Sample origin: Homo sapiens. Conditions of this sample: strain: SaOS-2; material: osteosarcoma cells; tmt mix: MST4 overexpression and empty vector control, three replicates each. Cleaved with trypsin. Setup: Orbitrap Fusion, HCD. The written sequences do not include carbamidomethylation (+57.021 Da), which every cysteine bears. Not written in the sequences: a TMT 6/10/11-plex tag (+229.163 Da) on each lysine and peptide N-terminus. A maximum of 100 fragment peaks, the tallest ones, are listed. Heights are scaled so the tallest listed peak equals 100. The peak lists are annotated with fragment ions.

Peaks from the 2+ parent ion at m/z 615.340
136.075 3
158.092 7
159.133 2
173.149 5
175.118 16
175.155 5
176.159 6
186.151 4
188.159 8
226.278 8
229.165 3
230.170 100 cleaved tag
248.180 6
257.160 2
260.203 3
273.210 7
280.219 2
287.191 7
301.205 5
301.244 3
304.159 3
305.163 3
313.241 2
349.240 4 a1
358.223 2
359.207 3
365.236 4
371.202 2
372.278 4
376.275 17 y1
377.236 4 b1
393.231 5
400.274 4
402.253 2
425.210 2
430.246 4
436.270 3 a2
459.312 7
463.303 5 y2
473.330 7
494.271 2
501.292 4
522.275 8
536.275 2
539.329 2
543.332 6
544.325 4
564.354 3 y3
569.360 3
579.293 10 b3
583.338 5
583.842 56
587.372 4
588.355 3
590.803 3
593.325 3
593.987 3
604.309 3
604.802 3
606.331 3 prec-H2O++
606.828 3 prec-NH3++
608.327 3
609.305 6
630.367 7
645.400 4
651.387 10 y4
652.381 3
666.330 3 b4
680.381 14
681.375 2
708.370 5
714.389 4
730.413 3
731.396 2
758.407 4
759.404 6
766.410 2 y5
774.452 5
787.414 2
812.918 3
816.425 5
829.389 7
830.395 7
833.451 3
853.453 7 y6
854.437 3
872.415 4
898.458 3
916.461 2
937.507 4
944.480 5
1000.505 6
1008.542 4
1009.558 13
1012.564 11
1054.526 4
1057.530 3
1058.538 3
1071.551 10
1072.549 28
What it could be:
* FSDSTSK: fairly confident
Modifications: only the fixed ones
Calculated mass: 1228.6705 Da
Intensity explained: 27%
Cleavages seen: 6 of 6
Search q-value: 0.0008
Protein's organism: Homo sapiens
Measured neutral mass: 1228.665 Da
Order not fixed by the main ion series: none